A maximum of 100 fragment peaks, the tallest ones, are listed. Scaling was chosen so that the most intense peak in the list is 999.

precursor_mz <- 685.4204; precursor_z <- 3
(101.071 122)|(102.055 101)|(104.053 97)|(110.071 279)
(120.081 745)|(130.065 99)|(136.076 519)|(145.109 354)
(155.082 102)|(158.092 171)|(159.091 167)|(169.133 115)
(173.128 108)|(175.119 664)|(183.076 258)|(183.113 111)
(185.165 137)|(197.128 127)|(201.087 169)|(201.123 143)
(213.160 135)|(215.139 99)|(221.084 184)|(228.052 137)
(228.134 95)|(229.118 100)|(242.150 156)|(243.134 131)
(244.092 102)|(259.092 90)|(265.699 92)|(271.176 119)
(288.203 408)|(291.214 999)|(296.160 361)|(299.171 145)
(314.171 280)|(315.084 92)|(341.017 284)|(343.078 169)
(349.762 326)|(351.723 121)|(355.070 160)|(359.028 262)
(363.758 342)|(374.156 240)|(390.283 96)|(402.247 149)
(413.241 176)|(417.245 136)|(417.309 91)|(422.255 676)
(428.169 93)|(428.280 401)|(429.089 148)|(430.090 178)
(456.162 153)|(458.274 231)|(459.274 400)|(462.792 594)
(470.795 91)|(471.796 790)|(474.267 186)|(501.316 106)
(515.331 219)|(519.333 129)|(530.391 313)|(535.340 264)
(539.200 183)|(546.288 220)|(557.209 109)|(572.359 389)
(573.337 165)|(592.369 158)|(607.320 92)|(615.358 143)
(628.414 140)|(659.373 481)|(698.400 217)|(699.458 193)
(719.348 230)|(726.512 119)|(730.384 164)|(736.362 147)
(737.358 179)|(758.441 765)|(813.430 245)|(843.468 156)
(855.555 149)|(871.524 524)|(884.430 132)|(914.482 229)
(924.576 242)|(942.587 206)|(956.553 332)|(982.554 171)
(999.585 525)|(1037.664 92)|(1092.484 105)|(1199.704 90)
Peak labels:
m/z 471.80: b6^2+
m/z 758.44: y6
m/z 175.12: y1
m/z 462.79: b6-H2O^2+
m/z 999.59: y8
m/z 871.52: y7
m/z 659.37: y5
m/z 288.20: y2
m/z 428.28: b5^2+
m/z 145.11: tag ion
m/z 363.76: b4^2+
m/z 530.39: b2
m/z 924.58: b6-H2O
m/z 546.29: y4
m/z 942.59: b6
m/z 158.09: y1-NH3
m/z 982.55: y8-NH3
m/z 592.37: b8^2+
m/z 855.56: b5
m/z 417.25: y3
m/z 519.33: b7-H2O^2+
m/z 101.07: immonium Q
m/z 726.51: b4
m/z 271.18: y2-NH3
m/z 102.06: immonium E
m/z 265.70: b2^2+
m/z 1037.66: b7-H2O
m/z 417.31: b1
m/z 1199.70: y10
Proposed sequence: [+144.1021]-K[+144.1021]LPVESIQIVLEELR (very high)
Theoretical neutral mass: 2053.2391 Da
Precursor mass error: +0.2 ppm
Matched intensity: 37%
Bonds covered: 13 of 14
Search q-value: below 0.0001
Protein match: Vacuolar protein-sorting-associated protein 25 (Vps25, Q9CQ80)
Organism: Mus musculus
Stretches of unproven order: P3-V4

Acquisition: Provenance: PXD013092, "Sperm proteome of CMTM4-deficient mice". The sample material stems from Mus musculus. Digestion: trypsin. Instrument for these spectra: Q Exactive.